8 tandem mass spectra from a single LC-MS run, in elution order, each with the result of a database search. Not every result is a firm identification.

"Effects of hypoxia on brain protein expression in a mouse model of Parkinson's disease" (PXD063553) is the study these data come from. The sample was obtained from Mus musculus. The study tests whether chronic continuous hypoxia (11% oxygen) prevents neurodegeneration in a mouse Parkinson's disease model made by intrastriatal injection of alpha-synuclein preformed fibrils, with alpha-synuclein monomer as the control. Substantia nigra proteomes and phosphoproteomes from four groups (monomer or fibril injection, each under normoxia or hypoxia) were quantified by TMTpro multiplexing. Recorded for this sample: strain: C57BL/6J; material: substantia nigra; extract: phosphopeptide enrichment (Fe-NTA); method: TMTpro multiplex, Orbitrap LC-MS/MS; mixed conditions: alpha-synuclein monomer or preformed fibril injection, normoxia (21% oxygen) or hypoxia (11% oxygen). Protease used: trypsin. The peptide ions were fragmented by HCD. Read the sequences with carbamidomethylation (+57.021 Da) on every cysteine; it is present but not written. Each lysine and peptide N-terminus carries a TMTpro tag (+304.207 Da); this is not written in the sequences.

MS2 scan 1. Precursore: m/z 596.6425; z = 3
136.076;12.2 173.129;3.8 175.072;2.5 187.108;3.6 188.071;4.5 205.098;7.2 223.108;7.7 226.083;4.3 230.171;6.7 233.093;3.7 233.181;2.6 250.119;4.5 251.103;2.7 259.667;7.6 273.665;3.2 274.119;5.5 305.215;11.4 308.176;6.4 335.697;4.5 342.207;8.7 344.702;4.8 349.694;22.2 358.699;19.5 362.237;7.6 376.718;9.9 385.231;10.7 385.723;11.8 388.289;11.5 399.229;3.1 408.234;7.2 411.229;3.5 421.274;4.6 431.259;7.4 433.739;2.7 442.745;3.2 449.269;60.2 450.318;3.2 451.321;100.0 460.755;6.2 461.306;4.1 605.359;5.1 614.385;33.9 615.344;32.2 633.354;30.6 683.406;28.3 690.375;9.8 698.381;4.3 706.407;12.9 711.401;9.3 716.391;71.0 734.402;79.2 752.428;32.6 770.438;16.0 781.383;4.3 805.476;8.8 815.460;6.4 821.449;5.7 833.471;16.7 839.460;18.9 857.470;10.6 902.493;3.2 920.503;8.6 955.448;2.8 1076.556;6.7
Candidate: GSPSTVSSS(ph)YK (prob. 0.99)
Modified residues: phosphorylation on S9 | Cleavages seen: 9 of 10 | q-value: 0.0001 | Organism: Mus musculus | Order taken from the database: P3-S4
Peak annotations:
| m/z | ion |
|---|---|
| 136.08 | immonium Y |
| 175.07 | internal SS |
| 187.11 | internal VS |
| 305.22 | tag ion |
| 342.21 | y3-H3PO4²⁺ |
| 362.24 | b1 |
| 385.72 | y4-H3PO4²⁺ |
| 421.27 | a2 |
| 431.26 | b2-H2O |
| 449.27 | b2 |
| 451.32 | y1 |
| 605.36 | a4 |
| 614.39 | y2 |
| 615.34 | b4-H2O |
| 633.35 | b4 |
| 683.41 | y3-H3PO4 |
| 706.41 | a5 |
| 716.39 | b5-H2O |
| 734.40 | b5 |
| 770.44 | y4-H3PO4 |
| 781.38 | y3 |
| 805.48 | a6 |
| 815.46 | b6-H2O |
| 833.47 | b6 |
| 857.47 | y5-H3PO4 |
| 902.49 | b7-H2O |
| 920.50 | b7 |
| 955.45 | y5 |
| 1076.56 | b9-H3PO4 |

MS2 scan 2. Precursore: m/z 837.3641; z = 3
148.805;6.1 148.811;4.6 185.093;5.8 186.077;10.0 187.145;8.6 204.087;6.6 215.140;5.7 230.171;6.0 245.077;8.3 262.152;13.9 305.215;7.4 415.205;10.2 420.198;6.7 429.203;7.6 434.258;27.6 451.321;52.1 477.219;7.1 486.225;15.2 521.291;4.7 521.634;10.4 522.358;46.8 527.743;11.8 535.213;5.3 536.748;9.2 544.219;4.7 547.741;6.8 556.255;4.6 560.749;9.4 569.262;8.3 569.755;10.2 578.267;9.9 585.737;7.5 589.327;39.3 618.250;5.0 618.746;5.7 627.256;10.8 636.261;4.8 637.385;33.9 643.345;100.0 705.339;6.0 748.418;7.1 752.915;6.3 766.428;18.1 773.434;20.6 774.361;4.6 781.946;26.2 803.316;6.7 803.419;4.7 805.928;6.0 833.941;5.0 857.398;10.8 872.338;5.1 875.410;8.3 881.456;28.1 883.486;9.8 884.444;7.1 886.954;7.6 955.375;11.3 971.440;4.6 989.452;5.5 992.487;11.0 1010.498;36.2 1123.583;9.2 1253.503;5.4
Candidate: ESS(ph)DS(ph)TNTTIEDEDAK (prob. 0.75) / ESS(ph)DST(ph)NTTIEDEDAK (prob. 0.15) / ES(ph)SDS(ph)TNTTIEDEDAK (prob. 0.05)
The site of the modification is ambiguous.
Organism: Mus musculus
Peak annotations (first sequence):
| m/z | ion |
|---|---|
| 305.22 | tag ion |
| 434.26 | b1 |
| 451.32 | y1 |
| 521.29 | b2 |
| 522.36 | y2 |
| 637.39 | y3 |
| 705.34 | b4-H3PO4 |
| 748.42 | y4-H2O |
| 766.43 | y4 |
| 803.32 | b4 |
| 872.34 | b5-H3PO4 |
| 881.46 | y5 |
| 992.49 | y6-H2O |
| 1010.50 | y6 |
| 1123.58 | y7 |

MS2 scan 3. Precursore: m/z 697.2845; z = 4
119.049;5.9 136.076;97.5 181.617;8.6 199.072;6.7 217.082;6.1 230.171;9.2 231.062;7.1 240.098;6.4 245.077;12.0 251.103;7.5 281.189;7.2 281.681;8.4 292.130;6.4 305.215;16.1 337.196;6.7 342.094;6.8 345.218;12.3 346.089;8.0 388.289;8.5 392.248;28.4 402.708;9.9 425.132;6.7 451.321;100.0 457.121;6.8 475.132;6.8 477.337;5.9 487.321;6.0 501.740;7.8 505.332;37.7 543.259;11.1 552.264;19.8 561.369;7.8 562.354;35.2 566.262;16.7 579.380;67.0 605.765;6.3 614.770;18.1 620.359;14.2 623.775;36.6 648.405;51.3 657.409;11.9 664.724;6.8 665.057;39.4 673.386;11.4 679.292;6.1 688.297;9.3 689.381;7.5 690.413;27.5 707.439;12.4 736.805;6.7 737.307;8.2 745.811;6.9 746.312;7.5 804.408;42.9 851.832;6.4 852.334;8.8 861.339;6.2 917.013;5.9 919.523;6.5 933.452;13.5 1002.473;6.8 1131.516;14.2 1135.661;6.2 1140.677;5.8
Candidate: SLDS(ph)DES(ph)EDEDDDYQQK (prob. 0.75) / SLDS(ph)DESEDEDDDY(ph)QQK (prob. 0.25)
The site of the modification is ambiguous.
Organism: Mus musculus
Peak annotations (first sequence):
| m/z | ion |
|---|---|
| 136.08 | immonium Y |
| 217.08 | internal DE-CO |
| 231.06 | internal DD |
| 245.08 | internal DE |
| 281.68 | y2-NH3²⁺ |
| 292.13 | internal YQ |
| 305.22 | tag ion |
| 346.09 | internal DDD |
| 392.25 | b1 |
| 451.32 | y1 |
| 475.13 | internal DEDD |
| 477.34 | a2 |
| 487.32 | b2-H2O |
| 505.33 | b2 |
| 561.37 | y2-H2O |
| 562.35 | y2-NH3 |
| 579.38 | y2 |
| 620.36 | b3 |
| 689.38 | b4-H3PO4 |
| 690.41 | y3-NH3 |
| 707.44 | y3 |
| 804.41 | b5-H3PO4 |
| 933.45 | b6-H3PO4 |

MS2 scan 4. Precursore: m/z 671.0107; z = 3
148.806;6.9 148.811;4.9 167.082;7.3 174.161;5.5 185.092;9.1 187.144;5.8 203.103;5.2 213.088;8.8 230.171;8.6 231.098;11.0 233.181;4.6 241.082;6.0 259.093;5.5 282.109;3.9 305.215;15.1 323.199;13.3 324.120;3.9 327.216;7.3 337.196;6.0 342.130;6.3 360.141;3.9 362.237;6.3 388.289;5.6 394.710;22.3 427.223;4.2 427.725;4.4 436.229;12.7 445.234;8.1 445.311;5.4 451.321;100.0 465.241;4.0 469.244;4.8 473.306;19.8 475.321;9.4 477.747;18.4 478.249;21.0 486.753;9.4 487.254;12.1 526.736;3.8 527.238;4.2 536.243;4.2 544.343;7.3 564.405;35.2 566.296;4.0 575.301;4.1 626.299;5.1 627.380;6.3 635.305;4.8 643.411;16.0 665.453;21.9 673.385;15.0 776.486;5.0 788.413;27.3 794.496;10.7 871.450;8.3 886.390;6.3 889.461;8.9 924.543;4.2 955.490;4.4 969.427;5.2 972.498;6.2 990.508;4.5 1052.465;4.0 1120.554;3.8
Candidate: GLS(ph)EDTTEETLK (prob. 0.99)
Modified residues: phosphorylation on S3 | Cleavages seen: 7 of 11 | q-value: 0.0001 | Organism: Mus musculus | Order taken from the database: S3-D5, T6-E8
Peak annotations:
| m/z | ion |
|---|---|
| 185.09 | internal TT-H2O |
| 203.10 | internal TT |
| 213.09 | internal TE-H2O |
| 231.10 | internal TE |
| 241.08 | internal EE-H2O |
| 259.09 | internal EE |
| 305.22 | tag ion |
| 342.13 | internal TEE-H2O |
| 360.14 | internal TEE |
| 362.24 | b1 |
| 451.32 | y1 |
| 475.32 | b2 |
| 544.34 | b3-H3PO4 |
| 564.41 | y2 |
| 665.45 | y3 |
| 673.39 | b4-H3PO4 |
| 776.49 | y4-H2O |
| 788.41 | b5-H3PO4 |
| 794.50 | y4 |
| 886.39 | b5 |
| 889.46 | b6-H3PO4 |
| 969.43 | b6-H2O |
| 990.51 | b7-H3PO4 |

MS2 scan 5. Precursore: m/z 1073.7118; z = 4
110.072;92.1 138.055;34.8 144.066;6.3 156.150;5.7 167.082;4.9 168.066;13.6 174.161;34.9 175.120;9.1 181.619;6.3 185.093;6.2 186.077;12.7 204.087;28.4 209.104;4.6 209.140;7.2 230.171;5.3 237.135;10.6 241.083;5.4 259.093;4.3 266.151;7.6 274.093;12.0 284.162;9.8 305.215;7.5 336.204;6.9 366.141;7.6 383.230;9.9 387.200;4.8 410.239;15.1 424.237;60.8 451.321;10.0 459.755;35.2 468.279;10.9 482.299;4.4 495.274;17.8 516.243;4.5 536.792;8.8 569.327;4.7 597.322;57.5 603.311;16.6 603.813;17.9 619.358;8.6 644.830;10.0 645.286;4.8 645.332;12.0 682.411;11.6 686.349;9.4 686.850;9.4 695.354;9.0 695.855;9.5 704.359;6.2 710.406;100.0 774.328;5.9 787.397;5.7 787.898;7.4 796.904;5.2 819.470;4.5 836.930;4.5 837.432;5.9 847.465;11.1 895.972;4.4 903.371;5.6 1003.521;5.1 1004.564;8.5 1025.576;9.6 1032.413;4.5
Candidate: YELHAATDT(ph)TPSVVVHVCESDQENEEEEEEM(ox)ER (prob. 0.35) / YELHAATDTT(ph)PSVVVHVCESDQENEEEEEEM(ox)ER (prob. 0.25) / YELHAAT(ph)DTTPSVVVHVCESDQENEEEEEEM(ox)ER (prob. 0.15) / YELHAATDTTPS(ph)VVVHVCESDQENEEEEEEM(ox)ER (prob. 0.10)
The site of the modification is ambiguous.
Organism: Mus musculus
Peak annotations (first sequence):
| m/z | ion |
|---|---|
| 110.07 | immonium H |
| 167.08 | internal PS-H2O |
| 175.12 | y1 |
| 185.09 | internal PS |
| 209.10 | internal HA |
| 209.14 | internal VH-CO |
| 237.14 | internal VH |
| 241.08 | internal EE-H2O |
| 259.09 | internal EE |
| 266.15 | internal PSV-H2O |
| 284.16 | internal PSV |
| 305.22 | tag ion |
| 336.20 | internal VVH |
| 383.23 | internal PSVV |
| 387.20 | y3-CH4SO |
| 424.24 | b4²⁺ |
| 459.76 | b5²⁺ |
| 468.28 | b1 |
| 482.30 | internal PSVVV |
| 495.27 | b6²⁺ |
| 516.24 | y4-CH4SO |
| 536.79 | b7-H2O²⁺ |
| 569.33 | a2 |
| 597.32 | b2 |
| 603.31 | b8²⁺ |
| 603.81 | b8²⁺+i |
| 619.36 | internal PSVVVH |
| 644.83 | b9-H3PO4²⁺ |
| 645.29 | y5-CH4SO |
| 645.33 | b9-H3PO4²⁺+i |
| 682.41 | a3 |
| 695.35 | b10-H3PO4²⁺ |
| 695.86 | b10-H3PO4²⁺+i |
| 710.41 | b3 |
| 774.33 | y6-CH4SO |
| 787.40 | b12-H3PO4²⁺ |
| 787.90 | b12-H3PO4²⁺+i |
| 819.47 | a4 |
| 836.93 | b13-H3PO4²⁺ |
| 837.43 | b13-H3PO4²⁺+i |
| 847.47 | b4 |
| 903.37 | y22³⁺ |
| 1032.41 | y8-CH4SO |

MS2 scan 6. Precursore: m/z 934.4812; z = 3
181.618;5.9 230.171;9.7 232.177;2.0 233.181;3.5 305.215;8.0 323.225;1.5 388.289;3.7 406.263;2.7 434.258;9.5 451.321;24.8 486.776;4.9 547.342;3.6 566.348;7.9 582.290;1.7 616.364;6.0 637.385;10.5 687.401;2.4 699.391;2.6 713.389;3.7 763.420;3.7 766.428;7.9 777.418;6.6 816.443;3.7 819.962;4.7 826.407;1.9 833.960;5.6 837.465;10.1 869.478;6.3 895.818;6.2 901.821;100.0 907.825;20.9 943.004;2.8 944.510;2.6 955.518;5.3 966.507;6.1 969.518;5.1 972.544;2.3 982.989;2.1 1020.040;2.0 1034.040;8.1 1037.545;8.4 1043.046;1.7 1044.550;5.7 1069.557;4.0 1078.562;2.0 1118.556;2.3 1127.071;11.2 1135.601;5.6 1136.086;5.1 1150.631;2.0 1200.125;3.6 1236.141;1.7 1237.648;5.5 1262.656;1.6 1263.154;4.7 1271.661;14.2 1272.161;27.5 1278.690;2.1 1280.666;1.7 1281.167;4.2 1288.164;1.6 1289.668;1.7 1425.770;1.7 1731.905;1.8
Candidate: ELS(ph)AERPLNEQIAEAEADK (prob. 0.99)
Modified residues: phosphorylation on S3 | Cleavages seen: 15 of 18 | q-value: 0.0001 | Organism: Mus musculus | Order taken from the database: A4-E5, P7-L8, N9-E10
Peak annotations:
| m/z | ion |
|---|---|
| 305.22 | tag ion |
| 406.26 | a1 |
| 434.26 | b1 |
| 451.32 | y1 |
| 486.78 | b6-H3PO4²⁺ |
| 547.34 | b2 |
| 566.35 | y2 |
| 582.29 | internal PLNEQ |
| 616.36 | b3-H3PO4 |
| 637.39 | y3 |
| 687.40 | b4-H3PO4 |
| 713.39 | b10-H3PO4²⁺ |
| 766.43 | y4 |
| 777.42 | b11-H3PO4²⁺ |
| 816.44 | b5-H3PO4 |
| 826.41 | b11²⁺ |
| 833.96 | b12-H3PO4²⁺ |
| 837.47 | y5 |
| 869.48 | b13-H3PO4²⁺ |
| 901.82 | precursor-H3PO4³⁺ |
| 944.51 | y14²⁺ |
| 966.51 | y6 |
| 969.52 | b15-H3PO4²⁺ |
| 972.54 | b6-H3PO4 |
| 982.99 | b14²⁺ |
| 1034.04 | b16-H3PO4²⁺ |
| 1037.55 | y7 |
| 1044.55 | y16²⁺ |
| 1069.56 | b17-H3PO4²⁺ |
| 1118.56 | b17²⁺ |
| 1127.07 | b18-H3PO4²⁺ |
| 1135.60 | y18-H3PO4²⁺ |
| 1150.63 | y8 |
| 1262.66 | b8-H2O |
| 1278.69 | y9 |
| 1280.67 | b8 |
| 1425.77 | b10-H3PO4 |
| 1731.91 | y13 |

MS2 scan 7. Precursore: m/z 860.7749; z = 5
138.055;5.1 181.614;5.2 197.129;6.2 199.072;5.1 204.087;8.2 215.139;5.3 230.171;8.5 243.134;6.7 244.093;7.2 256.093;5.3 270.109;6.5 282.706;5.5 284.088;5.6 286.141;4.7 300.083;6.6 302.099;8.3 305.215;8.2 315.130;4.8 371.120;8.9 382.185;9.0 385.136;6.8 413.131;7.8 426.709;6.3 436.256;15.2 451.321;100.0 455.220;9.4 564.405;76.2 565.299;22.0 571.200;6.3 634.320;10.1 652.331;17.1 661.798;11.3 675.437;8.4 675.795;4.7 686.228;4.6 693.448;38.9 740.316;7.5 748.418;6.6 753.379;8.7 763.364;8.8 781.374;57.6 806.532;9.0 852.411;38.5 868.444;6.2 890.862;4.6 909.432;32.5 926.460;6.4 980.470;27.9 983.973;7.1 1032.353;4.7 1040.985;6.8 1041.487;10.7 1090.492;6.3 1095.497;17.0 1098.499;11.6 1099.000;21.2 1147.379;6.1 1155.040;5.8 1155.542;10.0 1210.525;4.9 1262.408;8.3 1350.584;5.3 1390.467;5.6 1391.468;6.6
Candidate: MESEAGADDS(ph)AEEGDLLDDDDNEDRGDDQLELK (prob. 0.99)
Modified residues: phosphorylation on S10 | Cleavages seen: 17 of 32 | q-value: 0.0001 | Organism: Mus musculus | Order taken from the database: S10-L16, N22-Q29
Peak annotations:
| m/z | ion |
|---|---|
| 215.14 | internal LE-CO |
| 243.13 | internal LE |
| 244.09 | internal NE |
| 282.71 | y2²⁺ |
| 286.14 | internal GDL |
| 302.10 | internal ADD |
| 305.22 | tag ion |
| 315.13 | internal AGAD |
| 436.26 | b1 |
| 451.32 | y1 |
| 564.41 | y2 |
| 565.30 | b2 |
| 634.32 | b3-H2O |
| 652.33 | b3 |
| 675.44 | y3-H2O |
| 693.45 | y3 |
| 753.38 | a4 |
| 763.36 | b4-H2O |
| 781.37 | b4 |
| 806.53 | y4 |
| 852.41 | b5 |
| 868.44 | y12²⁺ |
| 909.43 | b6 |
| 980.47 | b7 |
| 1040.99 | y15²⁺ |
| 1041.49 | y15²⁺+i |
| 1095.50 | b8 |
| 1098.50 | y16²⁺ |
| 1099.00 | y16²⁺+i |
| 1155.04 | y17²⁺ |
| 1155.54 | y17²⁺+i |
| 1210.53 | b9 |
| 1350.58 | b11-H3PO4 |

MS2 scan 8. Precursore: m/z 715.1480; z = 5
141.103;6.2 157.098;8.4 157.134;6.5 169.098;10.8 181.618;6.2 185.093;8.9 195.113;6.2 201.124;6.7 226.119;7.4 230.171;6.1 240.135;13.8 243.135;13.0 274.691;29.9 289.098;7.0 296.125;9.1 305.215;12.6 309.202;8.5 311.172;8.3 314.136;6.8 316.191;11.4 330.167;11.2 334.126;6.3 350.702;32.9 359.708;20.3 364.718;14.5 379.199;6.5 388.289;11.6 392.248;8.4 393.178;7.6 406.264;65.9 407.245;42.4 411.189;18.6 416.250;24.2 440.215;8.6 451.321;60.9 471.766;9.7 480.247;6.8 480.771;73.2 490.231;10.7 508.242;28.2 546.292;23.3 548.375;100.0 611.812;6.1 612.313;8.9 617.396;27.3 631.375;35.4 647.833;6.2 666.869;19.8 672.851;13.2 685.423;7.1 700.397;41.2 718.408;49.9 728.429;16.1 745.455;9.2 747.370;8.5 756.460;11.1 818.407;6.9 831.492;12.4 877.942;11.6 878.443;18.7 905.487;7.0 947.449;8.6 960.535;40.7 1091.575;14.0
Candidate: TPQSLEMMAIESPPPSEPAAAECQS(ph)PK (prob. 0.99)
Modified residues: phosphorylation on S25 | Cleavages seen: 8 of 26 | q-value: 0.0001 | Organism: Mus musculus | Order taken from the database: P2-Q3, M8-S25
Peak annotations:
| m/z | ion |
|---|---|
| 141.10 | internal PA-CO |
| 157.10 | internal SP-CO |
| 169.10 | internal PA |
| 185.09 | internal SP |
| 195.11 | internal PP |
| 201.12 | internal SL |
| 226.12 | internal PQ |
| 240.14 | internal PAA |
| 243.14 | internal LE |
| 274.69 | y2²⁺ |
| 289.10 | internal CQ |
| 296.13 | internal ESP-H2O |
| 305.22 | tag ion |
| 309.20 | y3-H3PO4²⁺ |
| 311.17 | internal PAAA |
| 314.14 | internal ESP |
| 330.17 | internal SLE |
| 334.13 | internal MMA |
| 379.20 | internal SPPP |
| 406.26 | b1 |
| 411.19 | internal ESPP |
| 440.22 | internal PAAAE |
| 451.32 | y1 |
| 508.24 | internal PPPSE |
| 548.38 | y2 |
| 617.40 | y3-H3PO4 |
| 631.38 | b3 |
| 672.85 | y10-H3PO4²⁺ |
| 700.40 | b4-H2O |
| 718.41 | b4 |
| 745.46 | y4-H3PO4 |
| 831.49 | b5 |
| 877.94 | y14-H3PO4²⁺ |
| 878.44 | y14-H3PO4²⁺+i |
| 905.49 | y5-H3PO4 |
| 960.54 | b6 |
| 1091.58 | b7 |